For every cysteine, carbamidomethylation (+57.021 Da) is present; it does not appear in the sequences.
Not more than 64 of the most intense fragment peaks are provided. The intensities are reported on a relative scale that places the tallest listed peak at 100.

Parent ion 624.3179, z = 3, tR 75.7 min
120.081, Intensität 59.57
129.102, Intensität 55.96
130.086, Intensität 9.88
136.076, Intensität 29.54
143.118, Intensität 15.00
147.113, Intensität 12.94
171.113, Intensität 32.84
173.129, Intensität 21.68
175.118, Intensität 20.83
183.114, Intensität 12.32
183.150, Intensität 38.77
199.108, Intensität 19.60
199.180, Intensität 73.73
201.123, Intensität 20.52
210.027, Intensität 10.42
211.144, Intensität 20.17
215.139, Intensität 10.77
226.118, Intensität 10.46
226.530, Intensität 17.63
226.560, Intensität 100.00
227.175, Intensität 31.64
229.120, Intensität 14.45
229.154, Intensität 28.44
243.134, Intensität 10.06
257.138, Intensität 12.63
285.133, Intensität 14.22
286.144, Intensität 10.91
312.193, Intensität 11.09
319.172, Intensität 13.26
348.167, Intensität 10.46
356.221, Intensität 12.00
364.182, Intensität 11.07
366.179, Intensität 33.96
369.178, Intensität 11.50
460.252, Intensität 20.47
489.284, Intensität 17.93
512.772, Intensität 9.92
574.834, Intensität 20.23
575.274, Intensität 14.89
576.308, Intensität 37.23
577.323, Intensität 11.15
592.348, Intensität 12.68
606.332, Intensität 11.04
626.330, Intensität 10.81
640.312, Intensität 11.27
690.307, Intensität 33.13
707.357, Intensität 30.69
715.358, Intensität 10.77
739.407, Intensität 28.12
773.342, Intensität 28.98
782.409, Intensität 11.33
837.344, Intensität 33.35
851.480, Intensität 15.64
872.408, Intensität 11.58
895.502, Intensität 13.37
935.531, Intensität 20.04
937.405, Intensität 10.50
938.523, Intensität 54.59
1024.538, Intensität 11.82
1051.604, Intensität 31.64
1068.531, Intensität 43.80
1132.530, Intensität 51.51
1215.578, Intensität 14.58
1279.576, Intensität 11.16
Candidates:
#1 ILEVHFPVVM(+15.99)DDGRVE (99%)
PTMs: oxidation on M10
Elemental formula: C83H131N21O26S
Calculated monoisotopic mass: 1869.9295 Da
Mass error: +1.3 ppm
Share of listed intensity explained: 38%
Bond coverage: 9 of 15
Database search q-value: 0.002
Source protein: Glutamate dehydrogenase (CBS1_04315, A0ABX5QRC7)
Residues: 46-61
Taxon: Fervidobacterium changbaicum
Termini: one end was not made by the enzyme
Stretches of unproven order: V4-H5, P7-V8, G13-E16
Fragment assignments:
- 199.180: a2
- 120.081: imm F
- 1132.530: y10
- 1068.531: y10-CH4SO
- 366.179: EVH internal
- 837.344: y7
- 690.307: y6
- 227.175: b2
- 773.342: y7-CH4SO
- 739.407: b6
- 460.252: y4
- 935.531: b8
- 575.274: y5
- 229.120: y2-H2O
- 592.348: b5
- 356.221: b3
- 872.408: y8-CH4SO
- 640.312: y11++
- 1279.576: y11
- 348.167: EVH-H2O internal

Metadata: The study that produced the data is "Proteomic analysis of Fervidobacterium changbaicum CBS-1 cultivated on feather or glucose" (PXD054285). Taxon: Fervidobacterium changbaicum. Conditions of this sample: strain: CBS-1; genome: CP026721. Peptides were generated by digestion with trypsin. Run on Orbitrap Exploris 480.